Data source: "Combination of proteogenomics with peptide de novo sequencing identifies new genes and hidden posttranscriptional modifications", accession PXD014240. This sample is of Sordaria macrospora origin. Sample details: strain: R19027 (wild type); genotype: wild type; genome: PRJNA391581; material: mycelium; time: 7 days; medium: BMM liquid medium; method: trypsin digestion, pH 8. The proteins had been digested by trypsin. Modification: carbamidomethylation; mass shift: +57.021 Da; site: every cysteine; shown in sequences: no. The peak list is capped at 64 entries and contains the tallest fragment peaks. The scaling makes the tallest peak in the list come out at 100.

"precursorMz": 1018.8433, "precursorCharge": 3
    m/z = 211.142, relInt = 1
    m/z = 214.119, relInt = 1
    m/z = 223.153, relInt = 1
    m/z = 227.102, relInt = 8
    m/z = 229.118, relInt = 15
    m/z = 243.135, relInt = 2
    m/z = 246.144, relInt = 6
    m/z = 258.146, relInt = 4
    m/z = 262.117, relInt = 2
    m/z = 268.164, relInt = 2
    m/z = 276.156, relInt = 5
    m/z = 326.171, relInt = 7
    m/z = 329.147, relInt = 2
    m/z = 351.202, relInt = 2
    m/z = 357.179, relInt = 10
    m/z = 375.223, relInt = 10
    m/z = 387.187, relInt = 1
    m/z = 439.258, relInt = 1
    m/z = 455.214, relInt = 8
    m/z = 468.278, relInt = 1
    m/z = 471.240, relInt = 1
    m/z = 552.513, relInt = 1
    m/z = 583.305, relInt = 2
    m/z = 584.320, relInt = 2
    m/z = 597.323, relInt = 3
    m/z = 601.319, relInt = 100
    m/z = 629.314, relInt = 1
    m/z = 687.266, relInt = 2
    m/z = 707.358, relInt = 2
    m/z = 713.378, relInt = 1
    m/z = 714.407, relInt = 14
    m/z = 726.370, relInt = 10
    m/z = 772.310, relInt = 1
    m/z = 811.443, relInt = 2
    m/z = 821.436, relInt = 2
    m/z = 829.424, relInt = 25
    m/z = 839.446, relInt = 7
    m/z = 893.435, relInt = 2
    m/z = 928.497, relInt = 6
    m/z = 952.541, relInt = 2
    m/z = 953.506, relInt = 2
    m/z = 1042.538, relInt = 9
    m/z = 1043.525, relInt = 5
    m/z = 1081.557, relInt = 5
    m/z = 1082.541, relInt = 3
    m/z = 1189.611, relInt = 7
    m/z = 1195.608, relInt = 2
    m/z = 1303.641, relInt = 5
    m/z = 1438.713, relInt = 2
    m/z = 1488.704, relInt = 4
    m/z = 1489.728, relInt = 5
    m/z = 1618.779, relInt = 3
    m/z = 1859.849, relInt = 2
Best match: DLQPIGTVEELLEEGQNFNVDIPEVEK
P(correct): 0.99
Runners-up: none found
Modified residues: none; Formula: C134H212N32O49; Theoretical neutral mass: 3053.5081 Da; Precursor error: -0.0 ppm; Matched intensity: 80%; Bonds covered: 15 of 26; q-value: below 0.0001; From protein: Uncharacterized protein (SMACR_03938, A0A8S8ZW21); Location: 1075-1101; Taxon: Sordaria macrospora; Precursor neutral mass: 3053.508 Da; Residues the ladder does not order: D1-L2, P4-E9, L12-E14, G15-Q16, P23-E24, E26-K27
Peak labels: 276.156 [y2 +EK]; 375.223 [y3 +V]; 601.319 [y5 +PE]; 714.407 [y6 +I]; 829.424 [y7 +D]; 928.497 [y8 +V]; 1042.538 [y9 +N]; 1189.611 [y10 +F]; 1303.641 [y11 +N]; 1488.704 [y13 +GQ]; 229.118 [b2 +DL]; 357.179 [b3 +Q]; 953.506 [b9]; 1082.541 [b10 +E]; 1195.608 [b11 +L]; 258.146 [y2-H2O]; 583.305 [y5-H2O]; 707.358 [y12-H2O++]; 211.142 [PI internal]; 214.119 [NV internal]; 227.102 [PE internal]; 243.135 [EL internal]; 262.117 [NF internal]; 268.164 [PIG internal]; 326.171 [DIP internal]; 329.147 [NVD internal]; 387.187 [GTVE internal]; 439.258 [IPEV internal]; 455.214 [DIPE internal]; 468.278 [PIGTV internal]; 597.323 [PIGTVE internal]